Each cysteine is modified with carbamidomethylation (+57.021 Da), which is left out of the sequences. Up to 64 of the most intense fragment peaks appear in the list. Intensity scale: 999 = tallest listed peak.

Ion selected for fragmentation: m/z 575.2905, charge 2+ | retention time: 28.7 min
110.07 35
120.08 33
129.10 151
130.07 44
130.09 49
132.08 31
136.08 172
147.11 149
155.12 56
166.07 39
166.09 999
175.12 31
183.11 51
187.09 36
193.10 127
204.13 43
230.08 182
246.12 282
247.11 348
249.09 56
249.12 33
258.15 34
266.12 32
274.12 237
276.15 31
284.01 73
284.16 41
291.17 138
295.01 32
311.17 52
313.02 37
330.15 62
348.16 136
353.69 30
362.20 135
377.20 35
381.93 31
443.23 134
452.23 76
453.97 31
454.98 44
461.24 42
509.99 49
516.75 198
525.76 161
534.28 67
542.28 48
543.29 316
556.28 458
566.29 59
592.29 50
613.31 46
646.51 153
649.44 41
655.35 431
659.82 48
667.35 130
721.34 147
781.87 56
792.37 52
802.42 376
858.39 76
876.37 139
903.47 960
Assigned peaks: 147.11: y1, 204.13: y2, 291.17: y3, 362.20: y4, 556.28: y6, 655.35: y7, 802.42: y8, 903.47: y9, 452.23: y9++, 525.76: y10++, 247.11: b2, 348.16: b3, 129.10: y1-H2O, 130.09: y1-NH3, 443.23: y9-H2O++, 516.75: y10-H2O++, 183.11: b2-CH4SO, 284.16: b3-CH4SO, 330.15: b3-H2O, 543.29: prec-CH4SO++, 566.29: prec-H2O++, 249.09: int M[Oxidation]T, 249.12: int TF, 266.12: int GHA, 110.07: immonium H, 120.08: immonium F
What it could be:
1) VM[Oxidation]TFVGHASGK: 99%
PTMs: oxidation on M2 | Theoretical neutral mass: 1148.5648 Da | Mass error: +1.4 ppm

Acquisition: This one is from Homo sapiens. Digest: trypsin. Ions fragmented via HCD.